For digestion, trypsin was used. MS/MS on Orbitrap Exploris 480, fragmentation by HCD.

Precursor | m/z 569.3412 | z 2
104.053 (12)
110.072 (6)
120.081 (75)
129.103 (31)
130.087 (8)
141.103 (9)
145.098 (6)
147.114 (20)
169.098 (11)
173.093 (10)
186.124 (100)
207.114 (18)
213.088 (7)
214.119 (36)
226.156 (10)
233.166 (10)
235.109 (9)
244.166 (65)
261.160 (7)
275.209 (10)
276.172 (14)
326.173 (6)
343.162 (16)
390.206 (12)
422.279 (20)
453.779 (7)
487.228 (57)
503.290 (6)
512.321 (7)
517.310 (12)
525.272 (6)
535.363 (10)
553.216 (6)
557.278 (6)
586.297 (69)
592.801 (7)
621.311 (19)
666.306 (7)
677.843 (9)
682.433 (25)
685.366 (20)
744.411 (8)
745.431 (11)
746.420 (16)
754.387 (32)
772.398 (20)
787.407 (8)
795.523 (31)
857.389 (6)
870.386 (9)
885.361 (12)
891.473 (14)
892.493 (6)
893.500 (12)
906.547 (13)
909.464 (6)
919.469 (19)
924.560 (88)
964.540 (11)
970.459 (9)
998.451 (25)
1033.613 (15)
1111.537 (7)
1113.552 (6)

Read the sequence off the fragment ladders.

The uncharged mass of the precursor at m/z 569.3412 (2+) is 1136.668 Da.

We read the y series from the C-terminus, starting from water plus a proton (19.018):
y1 147.114: +128.096 = K
y2 275.209: +128.095 = K
y3 422.279: +147.070 = F
y4 535.363: +113.084 = L/I
y5 682.433: +147.070 = F
y6 795.523: +113.090 = L/I
y7 924.560: +129.037 = E
Last y ion to whole peptide (MH+): 213.12 = a gap that may be G + R, or N + V (this step gives no order)

b series from the N-terminal end, starting value H+ (1.007):
b2 214.119: +213.112 = a gap that may be G + R, or N + V (this step gives no order)
b3 343.162: +129.043 = E

Sequence with mass gaps: <gap 213.112>ELFLFKK. Each L may be isoleucine.

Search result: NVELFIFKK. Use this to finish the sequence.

- NV: calculated 213.111, observed 213.112
Peptide mass: 1136.659 Da (calculated).

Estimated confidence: confident
Explained peaks: 120.081 is immonium F, 129.103 is y1-H2O, 130.087 is y1-NH3, 147.114 is y1, 186.124 is a2, 214.119 is b2, 233.166 is LF-CO internal, 261.160 is LF internal, 275.209 is y2, 276.172 is FK internal, 343.162 is b3, 390.206 is ELF internal, 422.279 is y3, 453.779 is y7-H2O^2, 503.290 is ELFI internal, 512.321 is y8^2, 535.363 is y4, 682.433 is y5, 795.523 is y6, 906.547 is y7-H2O, 924.560 is y7
Further peaks fit a co-eluting peptide: NRTDVVSFLGAGFYDHHIPK (4+, m/z 569.05): 244.166 is y2, 487.228 is b4, 586.297 is b5, 685.366 is b6, 772.398 is b7, 909.464 is y7, 919.469 is b8, 1113.552 is y9